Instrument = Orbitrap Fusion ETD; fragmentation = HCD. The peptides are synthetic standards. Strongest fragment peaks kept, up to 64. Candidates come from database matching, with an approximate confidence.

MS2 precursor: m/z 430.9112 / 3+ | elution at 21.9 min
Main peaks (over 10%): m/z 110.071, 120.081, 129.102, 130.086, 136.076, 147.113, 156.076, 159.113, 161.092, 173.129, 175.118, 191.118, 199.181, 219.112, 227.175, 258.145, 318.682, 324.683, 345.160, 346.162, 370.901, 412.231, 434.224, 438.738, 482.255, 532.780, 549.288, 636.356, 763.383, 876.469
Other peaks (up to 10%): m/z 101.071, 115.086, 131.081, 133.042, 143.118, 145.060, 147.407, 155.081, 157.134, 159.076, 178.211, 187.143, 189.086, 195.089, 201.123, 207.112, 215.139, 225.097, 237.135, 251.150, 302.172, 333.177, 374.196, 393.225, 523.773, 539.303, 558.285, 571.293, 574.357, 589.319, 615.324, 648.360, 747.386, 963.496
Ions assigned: 147.113 (y1); 412.231 (y3); 549.288 (y4); 648.360 (y5); 324.683 (y5 2+); 763.383 (y6); 876.469 (y7); 438.738 (y7 2+); 963.496 (y8); 482.255 (y8 2+); 532.780 (y9 2+); 589.319 (y10 2+); 227.175 (b2); 129.102 (y1-H2O); 130.086 (y1-NH3); 258.145 (y2-NH3); 523.773 (y9-H2O 2+); 199.181 (a2); 302.172 (internal LTS); 374.196 (internal VHH); 101.071 (imm. Q); 110.071 (imm. H)
First choice: LLTSLDVHHQK
ID confidence: 99%
Mods: none | Elemental formula: C57H95N17O17 | Explained intensity: 46% | Bonds covered: 9 of 10 | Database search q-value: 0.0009 | Neutral mass: 1289.712 Da | Specificity: one end was not made by the enzyme